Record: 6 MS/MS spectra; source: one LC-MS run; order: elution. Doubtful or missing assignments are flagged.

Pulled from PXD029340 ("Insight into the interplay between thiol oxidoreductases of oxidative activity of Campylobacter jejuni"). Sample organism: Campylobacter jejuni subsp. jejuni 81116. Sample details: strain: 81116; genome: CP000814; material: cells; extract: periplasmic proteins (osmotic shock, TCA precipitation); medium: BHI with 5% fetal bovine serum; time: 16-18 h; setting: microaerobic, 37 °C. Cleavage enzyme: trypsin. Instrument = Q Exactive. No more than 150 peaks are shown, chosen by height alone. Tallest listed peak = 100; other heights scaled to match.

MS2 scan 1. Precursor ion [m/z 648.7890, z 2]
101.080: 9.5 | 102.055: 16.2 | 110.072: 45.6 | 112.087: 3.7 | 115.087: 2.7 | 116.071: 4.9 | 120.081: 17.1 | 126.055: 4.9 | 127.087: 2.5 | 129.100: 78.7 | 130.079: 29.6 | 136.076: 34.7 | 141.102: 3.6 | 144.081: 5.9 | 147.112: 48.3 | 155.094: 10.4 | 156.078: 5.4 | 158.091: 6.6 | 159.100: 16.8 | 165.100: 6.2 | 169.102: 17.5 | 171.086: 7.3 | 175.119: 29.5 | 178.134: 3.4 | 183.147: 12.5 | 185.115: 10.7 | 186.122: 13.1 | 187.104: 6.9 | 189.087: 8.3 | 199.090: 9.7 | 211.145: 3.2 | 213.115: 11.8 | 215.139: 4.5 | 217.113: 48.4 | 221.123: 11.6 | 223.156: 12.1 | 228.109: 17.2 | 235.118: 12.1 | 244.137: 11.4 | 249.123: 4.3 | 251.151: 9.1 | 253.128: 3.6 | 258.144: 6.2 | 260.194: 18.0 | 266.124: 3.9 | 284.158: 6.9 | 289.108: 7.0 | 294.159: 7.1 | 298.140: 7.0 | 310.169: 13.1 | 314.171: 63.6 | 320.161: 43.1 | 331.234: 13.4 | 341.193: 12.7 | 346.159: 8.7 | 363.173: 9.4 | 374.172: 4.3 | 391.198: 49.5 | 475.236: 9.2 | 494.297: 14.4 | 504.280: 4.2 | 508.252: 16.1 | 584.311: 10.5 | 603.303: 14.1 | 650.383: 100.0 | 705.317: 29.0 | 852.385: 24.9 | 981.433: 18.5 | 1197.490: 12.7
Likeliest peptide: VSEEFTEENGR
Confidence: 0.90
Protein: 5-hydroxyisourate hydrolase (uraH, A0A5Y8YAI3)
Position in protein: 57-67
Species: Campylobacter jejuni
Residues whose order the peaks leave open: T6-G10
Interpreted peaks: imm(E) at 102.055, imm(R-NH3) at 112.087, imm(F) at 120.081, y1-NH3 at 158.091, y1 at 175.119, b2 at 187.104, b3-H2O at 298.140, y6 at 705.317, y7 at 852.385, y8 at 981.433, y10 at 1197.490

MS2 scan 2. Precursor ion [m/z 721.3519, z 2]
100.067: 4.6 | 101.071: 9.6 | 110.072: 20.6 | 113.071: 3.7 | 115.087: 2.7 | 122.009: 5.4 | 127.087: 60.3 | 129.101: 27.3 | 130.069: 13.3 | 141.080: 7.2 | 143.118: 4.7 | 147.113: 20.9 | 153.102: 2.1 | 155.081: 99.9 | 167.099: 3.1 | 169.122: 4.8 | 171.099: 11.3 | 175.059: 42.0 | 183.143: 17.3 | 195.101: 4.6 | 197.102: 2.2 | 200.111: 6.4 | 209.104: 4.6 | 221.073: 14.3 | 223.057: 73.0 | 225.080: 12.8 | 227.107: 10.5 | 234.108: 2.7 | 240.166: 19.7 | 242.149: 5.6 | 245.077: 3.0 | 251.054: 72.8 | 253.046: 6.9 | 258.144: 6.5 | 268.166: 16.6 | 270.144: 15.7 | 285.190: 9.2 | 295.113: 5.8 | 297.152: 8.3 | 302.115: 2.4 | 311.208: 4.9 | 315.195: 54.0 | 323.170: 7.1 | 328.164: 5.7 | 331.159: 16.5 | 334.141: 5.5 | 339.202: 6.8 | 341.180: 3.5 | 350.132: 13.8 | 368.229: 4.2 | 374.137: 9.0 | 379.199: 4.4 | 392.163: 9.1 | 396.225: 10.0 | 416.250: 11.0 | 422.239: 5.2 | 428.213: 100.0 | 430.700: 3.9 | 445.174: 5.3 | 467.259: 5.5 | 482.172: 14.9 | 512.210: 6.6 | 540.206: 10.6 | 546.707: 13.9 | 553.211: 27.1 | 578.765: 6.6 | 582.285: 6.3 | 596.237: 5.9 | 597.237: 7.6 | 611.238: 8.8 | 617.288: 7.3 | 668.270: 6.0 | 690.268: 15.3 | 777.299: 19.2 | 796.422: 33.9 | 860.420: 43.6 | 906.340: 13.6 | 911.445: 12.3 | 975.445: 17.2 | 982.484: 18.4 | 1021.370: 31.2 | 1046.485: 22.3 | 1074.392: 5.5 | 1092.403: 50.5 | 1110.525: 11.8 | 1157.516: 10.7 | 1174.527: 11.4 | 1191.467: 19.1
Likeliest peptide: GPIQADPEM[+15.9949]ATPAK
Confidence: 0.99
Residues whose order the peaks leave open: G1-P2, P7-A10, T11-A13
Interpreted peaks: imm(Q) at 101.071, a2 at 127.087, y1-H2O at 129.101, y1 at 147.113, b2 at 155.081, b3 at 268.166, ATP internal at 270.144, PIQ internal at 339.202, ATPA internal at 341.180, a4 at 368.229, PEM[+15.9949] internal at 374.137, b4-NH3 at 379.199, b4 at 396.225, y4 at 416.250, IQAD internal at 428.213, PEM[+15.9949]A internal at 445.174, b5 at 467.259, y11-H2O²⁺ at 578.765, b6 at 582.285, y8-CH4SO at 796.422, y8 at 860.420, y9-CH4SO at 911.445, y9 at 975.445, y10-CH4SO at 982.484, y10 at 1046.485, y11-NH3 at 1157.516, y11 at 1174.527

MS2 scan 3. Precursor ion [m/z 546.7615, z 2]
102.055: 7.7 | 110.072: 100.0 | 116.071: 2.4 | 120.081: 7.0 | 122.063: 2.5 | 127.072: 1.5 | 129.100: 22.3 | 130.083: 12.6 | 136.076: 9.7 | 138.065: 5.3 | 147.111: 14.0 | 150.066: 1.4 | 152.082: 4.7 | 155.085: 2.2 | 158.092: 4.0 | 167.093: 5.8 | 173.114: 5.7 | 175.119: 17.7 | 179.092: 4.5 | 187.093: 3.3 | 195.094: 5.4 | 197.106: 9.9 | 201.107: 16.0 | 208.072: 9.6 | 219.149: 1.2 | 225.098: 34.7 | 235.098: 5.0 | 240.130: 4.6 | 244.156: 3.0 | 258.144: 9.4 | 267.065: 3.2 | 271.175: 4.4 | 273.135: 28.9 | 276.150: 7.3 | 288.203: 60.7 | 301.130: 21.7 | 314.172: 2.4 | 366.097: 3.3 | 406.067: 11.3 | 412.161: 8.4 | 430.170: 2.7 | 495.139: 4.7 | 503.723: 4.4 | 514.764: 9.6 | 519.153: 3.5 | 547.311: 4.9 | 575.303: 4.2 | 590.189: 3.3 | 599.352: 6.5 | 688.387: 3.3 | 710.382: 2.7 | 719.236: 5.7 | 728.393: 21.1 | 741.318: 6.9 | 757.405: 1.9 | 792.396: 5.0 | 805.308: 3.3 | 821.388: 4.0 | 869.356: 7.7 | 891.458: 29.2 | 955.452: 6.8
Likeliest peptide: HYEM[+15.9949]LDLR
Confidence: 0.99
Residues whose order the peaks leave open: M4-D6
Interpreted peaks: imm(E) at 102.055, imm(H) at 110.072, imm(Y) at 136.076, y1-NH3 at 158.092, y1 at 175.119, y2-NH3 at 271.175, a2 at 273.135, y2 at 288.203, b2 at 301.130, b3-H2O at 412.161, b3 at 430.170, prec-CH4SO²⁺ at 514.764, y5-CH4SO at 599.352, y6-CH4SO at 728.393, b6-CH4SO at 741.318, y6 at 792.396, b6 at 805.308, y7-CH4SO at 891.458, y7 at 955.452

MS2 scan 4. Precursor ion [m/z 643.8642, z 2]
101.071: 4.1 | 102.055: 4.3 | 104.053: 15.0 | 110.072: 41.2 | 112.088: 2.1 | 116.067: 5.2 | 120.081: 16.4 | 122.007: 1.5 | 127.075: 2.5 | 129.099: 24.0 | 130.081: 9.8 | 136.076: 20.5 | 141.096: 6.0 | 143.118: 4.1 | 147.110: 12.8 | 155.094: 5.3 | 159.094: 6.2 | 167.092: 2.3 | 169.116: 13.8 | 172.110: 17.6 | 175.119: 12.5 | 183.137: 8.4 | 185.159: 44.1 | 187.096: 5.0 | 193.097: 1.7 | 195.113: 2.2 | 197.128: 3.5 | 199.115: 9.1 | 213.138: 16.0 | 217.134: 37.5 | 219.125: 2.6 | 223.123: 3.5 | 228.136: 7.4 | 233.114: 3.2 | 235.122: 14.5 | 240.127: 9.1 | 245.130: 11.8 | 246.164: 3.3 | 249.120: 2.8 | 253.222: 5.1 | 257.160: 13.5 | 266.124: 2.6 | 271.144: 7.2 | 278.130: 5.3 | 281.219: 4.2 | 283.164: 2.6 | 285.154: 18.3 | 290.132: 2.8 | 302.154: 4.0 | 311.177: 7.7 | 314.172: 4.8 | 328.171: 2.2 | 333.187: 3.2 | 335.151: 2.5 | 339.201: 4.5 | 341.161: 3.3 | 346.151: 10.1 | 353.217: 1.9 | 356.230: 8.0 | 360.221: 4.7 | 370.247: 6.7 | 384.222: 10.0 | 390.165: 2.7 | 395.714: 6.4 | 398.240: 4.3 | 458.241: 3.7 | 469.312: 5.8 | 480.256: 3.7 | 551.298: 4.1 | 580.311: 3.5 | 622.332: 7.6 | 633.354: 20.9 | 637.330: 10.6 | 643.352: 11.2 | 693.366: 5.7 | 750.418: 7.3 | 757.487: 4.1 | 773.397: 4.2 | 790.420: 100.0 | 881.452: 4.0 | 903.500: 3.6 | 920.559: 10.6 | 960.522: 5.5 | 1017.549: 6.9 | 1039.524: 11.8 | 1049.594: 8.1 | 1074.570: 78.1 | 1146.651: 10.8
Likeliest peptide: VIGGGLPAAAFASR
Confidence: 0.99
Protein: Glutamate-1-semialdehyde 2,1-aminomutase (hemL, A8FLR2)
Position in protein: 264-277
Species: Campylobacter jejuni
Residues whose order the peaks leave open: V1-I2, A12-S13
Interpreted peaks: imm(R-NH3) at 112.088, imm(F) at 120.081, y1 at 175.119, IGG internal at 228.136, IGGG internal at 285.154, y3 at 333.187, GLPA internal at 339.201, LPAA internal at 353.217, a5 at 356.230, b5 at 384.222, y8²⁺ at 395.714, PAAAF internal at 458.241, y4 at 480.256, y5 at 551.298, y6 at 622.332, y7 at 693.366, y8-NH3 at 773.397, y8 at 790.420, y9 at 903.500, y10 at 960.522, y11 at 1017.549, y12 at 1074.570
Probably co-isolated: MLGTMLGGYNVK, 2+, precursor 642.33. Ions: b2 at 245.130, b3 at 302.154, y3 at 360.221, y5 at 580.311, y6 at 637.330, y7 at 750.418, y8 at 881.452, y10 at 1039.524

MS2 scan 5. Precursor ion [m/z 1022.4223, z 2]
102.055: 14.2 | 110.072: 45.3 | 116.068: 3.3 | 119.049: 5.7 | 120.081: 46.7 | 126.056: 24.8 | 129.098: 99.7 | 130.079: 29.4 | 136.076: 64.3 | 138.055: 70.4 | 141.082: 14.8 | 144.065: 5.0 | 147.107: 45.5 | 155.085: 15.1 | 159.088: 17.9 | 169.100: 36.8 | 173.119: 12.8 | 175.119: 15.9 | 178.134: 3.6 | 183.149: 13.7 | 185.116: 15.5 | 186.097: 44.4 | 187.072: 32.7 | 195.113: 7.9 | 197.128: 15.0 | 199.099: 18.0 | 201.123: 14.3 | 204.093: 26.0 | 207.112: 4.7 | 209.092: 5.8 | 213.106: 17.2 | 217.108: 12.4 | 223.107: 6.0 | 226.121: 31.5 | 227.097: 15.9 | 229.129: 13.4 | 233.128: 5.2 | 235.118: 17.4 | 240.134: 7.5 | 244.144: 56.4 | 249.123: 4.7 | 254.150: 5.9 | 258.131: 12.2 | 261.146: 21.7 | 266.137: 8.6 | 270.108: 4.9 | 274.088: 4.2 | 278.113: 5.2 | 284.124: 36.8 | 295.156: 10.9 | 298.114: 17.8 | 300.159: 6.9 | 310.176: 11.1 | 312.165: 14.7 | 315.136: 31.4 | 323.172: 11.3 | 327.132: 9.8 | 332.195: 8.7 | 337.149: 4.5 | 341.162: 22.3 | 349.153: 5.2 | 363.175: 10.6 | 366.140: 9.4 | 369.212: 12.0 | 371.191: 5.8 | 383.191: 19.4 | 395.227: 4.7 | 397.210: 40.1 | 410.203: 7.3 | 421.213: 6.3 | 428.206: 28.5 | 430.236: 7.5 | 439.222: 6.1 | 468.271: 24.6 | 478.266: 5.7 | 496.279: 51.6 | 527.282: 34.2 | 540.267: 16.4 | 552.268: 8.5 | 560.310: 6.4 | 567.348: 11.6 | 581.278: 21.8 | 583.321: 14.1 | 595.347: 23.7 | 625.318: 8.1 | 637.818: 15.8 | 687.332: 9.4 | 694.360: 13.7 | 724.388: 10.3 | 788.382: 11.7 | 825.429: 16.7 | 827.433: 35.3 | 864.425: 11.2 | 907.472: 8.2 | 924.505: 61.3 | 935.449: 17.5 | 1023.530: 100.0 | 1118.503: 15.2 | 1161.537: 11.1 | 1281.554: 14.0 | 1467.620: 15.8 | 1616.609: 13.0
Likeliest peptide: GQELC[+45.9877]ADYSENTFTEYK
Confidence: 0.98
Protein: Vitamin D-binding protein (GC, Q3MHN5)
Position in protein: 402-418
Species: Bos taurus
Residues whose order the peaks leave open: G1-E3, A6-D7, S9-N11, Y16-K17
Interpreted peaks: imm(E) at 102.055, imm(F) at 120.081, imm(Y) at 136.076, y2 at 310.176, b3 at 315.136, b4-H2O at 410.203, y3-H2O at 421.213, b4 at 428.206, y3 at 439.222, y4 at 540.267, y5 at 687.332, y6 at 788.382, y9 at 1118.503, y10 at 1281.554, y12 at 1467.620, y13 at 1616.609

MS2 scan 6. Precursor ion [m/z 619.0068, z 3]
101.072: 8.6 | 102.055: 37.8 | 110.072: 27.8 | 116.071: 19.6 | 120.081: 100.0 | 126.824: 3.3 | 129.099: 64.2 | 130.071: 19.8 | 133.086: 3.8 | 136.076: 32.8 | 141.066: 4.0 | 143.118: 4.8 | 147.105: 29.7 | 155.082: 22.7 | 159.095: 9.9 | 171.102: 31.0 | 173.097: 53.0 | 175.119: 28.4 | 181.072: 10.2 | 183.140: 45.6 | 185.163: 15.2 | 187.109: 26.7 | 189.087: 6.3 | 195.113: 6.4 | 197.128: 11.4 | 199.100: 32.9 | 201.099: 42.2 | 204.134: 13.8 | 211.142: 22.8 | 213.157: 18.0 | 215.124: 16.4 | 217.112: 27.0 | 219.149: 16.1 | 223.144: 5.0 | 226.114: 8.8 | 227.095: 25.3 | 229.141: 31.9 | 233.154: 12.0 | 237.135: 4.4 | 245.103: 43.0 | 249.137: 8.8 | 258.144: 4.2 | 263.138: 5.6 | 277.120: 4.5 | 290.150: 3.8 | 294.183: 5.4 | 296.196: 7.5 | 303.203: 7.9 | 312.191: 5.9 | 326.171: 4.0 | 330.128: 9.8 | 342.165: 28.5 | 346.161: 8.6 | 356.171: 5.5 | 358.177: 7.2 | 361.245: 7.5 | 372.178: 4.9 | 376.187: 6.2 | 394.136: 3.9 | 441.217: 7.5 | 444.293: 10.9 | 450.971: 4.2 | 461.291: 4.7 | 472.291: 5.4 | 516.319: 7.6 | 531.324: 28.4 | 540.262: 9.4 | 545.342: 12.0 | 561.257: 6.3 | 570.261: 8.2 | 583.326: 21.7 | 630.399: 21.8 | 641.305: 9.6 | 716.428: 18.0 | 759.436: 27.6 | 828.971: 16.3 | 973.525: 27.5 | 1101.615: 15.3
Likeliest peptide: TPLEEAIKDIDVSGVLR
Confidence: 0.70
Not ruled out: TPIEEAIKDIDVSGVLR - 0.15
Interpreted peaks under the best match: imm(E) at 102.055, y1 at 175.119, b3-H2O at 294.183, b3 at 312.191, y4 at 444.293, y5 at 531.324, y6 at 630.399, b6 at 641.305, y15²⁺ at 828.971, y9 at 973.525, y10 at 1101.615